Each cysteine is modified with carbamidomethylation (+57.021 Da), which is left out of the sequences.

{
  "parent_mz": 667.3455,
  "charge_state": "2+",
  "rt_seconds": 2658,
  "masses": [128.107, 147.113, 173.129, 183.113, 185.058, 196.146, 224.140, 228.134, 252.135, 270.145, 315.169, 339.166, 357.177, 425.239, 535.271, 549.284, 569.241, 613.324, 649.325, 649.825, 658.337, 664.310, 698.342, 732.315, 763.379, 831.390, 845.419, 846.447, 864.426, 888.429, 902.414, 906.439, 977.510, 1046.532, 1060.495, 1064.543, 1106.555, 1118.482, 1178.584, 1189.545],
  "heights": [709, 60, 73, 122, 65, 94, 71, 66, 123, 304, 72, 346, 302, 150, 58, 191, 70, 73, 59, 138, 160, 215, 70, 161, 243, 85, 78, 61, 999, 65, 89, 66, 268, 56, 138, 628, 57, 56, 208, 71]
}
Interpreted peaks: 147.113 [y1+], 549.284 [y4+], 664.310 [y5+], 763.379 [y6+], 864.426 [y7+], 977.510 [y8+], 1064.543 [y9+], 1178.584 [y10+], 270.145 [b2+], 357.177 [b3+], 1046.532 [y9-H2O+], 252.135 [b2-H2O+], 339.166 [b3-H2O+], 128.107 [a1+], 658.337 [precursor-H2O++], 315.169 [internal NSI]
Possible sequences:
  [Acetyl]-INSITVDNCKK [very strong]
Elemental formula: C55H96N16O20S
Matched intensity: 71%
Backbone bonds with an ion: 8 of 10
Protein: Adenylyl cyclase-associated protein 1 (CAP1, Q01518)
Residues: 367-377
Observed mass: 1332.676 Da
Order not fixed by the main ion series: N8-K10

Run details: In terms of species, the sample is from Homo sapiens. The protease here was trypsin. The data were collected using HCD fragmentation.